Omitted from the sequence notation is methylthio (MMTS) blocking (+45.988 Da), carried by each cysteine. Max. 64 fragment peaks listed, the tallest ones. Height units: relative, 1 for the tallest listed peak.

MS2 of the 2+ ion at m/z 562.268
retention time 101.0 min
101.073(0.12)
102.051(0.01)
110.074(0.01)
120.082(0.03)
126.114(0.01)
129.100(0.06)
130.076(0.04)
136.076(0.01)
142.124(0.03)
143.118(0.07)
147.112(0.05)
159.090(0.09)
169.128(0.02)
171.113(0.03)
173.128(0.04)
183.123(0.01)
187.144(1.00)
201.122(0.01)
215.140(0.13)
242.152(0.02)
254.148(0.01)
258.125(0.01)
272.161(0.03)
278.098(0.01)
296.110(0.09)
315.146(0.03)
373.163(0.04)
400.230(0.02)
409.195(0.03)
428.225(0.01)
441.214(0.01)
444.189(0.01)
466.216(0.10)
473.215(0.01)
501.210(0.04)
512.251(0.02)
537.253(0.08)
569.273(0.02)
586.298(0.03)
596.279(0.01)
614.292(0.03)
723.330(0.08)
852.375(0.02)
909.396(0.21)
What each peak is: y1 at 147.112, y2 at 296.110, y3 at 409.195, y4 at 466.216, y5 at 537.253, y6 at 723.330, y7 at 852.375, y8 at 909.396, b2 at 215.140, b3 at 272.161, y2-18 at 278.098, b3-18 at 254.148, b5-18 at 569.273, a2 at 187.144, int LG-28 at 143.118, int LG at 171.113, int AGL at 242.152, int WA at 258.125, int WAG at 315.146, int GEWA at 444.189, imm(W) at 159.090
Candidate: TLGEWAGLCK
Confidence: 0.99
PTMs: only the fixed ones
Molecular formula: C49H78N12O14S2
Monoisotopic mass: 1122.5202 Da
Bonds covered: 8 of 9
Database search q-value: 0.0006
Measured neutral mass: 1122.521 Da

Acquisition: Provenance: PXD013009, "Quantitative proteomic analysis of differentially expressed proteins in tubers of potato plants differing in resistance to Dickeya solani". Sampled organism(s): Solanum tuberosum. Digestion protease: trypsin. The peptides were measured on Q Exactive.